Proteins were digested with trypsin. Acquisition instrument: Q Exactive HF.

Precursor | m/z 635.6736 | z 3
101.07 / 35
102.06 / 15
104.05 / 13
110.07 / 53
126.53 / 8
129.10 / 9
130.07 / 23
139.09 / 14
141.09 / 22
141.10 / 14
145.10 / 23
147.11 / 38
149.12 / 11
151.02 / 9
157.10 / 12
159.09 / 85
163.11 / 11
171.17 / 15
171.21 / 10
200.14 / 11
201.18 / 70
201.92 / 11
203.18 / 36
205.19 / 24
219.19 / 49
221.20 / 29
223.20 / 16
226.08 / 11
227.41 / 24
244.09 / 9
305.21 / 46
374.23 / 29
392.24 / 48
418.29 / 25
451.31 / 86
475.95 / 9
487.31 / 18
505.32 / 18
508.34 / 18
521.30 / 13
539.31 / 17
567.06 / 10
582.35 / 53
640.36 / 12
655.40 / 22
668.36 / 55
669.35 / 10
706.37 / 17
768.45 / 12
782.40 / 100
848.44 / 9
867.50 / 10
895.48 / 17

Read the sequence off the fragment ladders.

The precursor ion at m/z 635.6736 carries charge 3+, so its neutral mass is 1903.999 Da.

y series, read from the C-terminus, beginning at water plus a proton (19.018):
y1 451.31: +432.29 = K(+304.21)
y2 582.35: +131.04 = M
y3 768.45: +186.10 = W
Last y ion to MH+: 1136.56 = residues not identified by this step

Here is the b series, read from the N-terminus and starting from a proton (1.007):
b1 392.24: +391.23 = S with the terminal +304.21
b2 539.31: +147.07 = F
b3 668.36: +129.05 = E
b4 782.40: +114.04 = N
b5 895.48: +113.08 = L/I

Across the two ladders, b 895.48 to the complement of y 768.45: 242.08 = a gap that may be N + Q (this step gives no order)

Putting the steps together: (itraq8)-SFENL[242.08 Da]WMK(itraq8). This is not a full sequence. L stands for leucine or isoleucine, which have the same mass.

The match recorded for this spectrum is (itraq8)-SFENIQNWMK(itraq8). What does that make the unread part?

The gap of 242.08 is QN, calculated 242.102.
Peptide mass: 1904.008 Da (calculated).

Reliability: 99%
Ions assigned: 101.07 [immonium Q]; 102.06 [immonium E]; 104.05 [immonium M]; 159.09 [immonium W]; 305.21 [tag ion]; 392.24 [b(1)+]; 451.31 [y(1)+]; 521.30 [b(2)-H2O+]; 539.31 [b(2)+]; 582.35 [y(2)+]; 640.36 [a(3)+]; 668.36 [b(3)+]; 768.45 [y(3)+]; 782.40 [b(4)+]; 895.48 [b(5)+]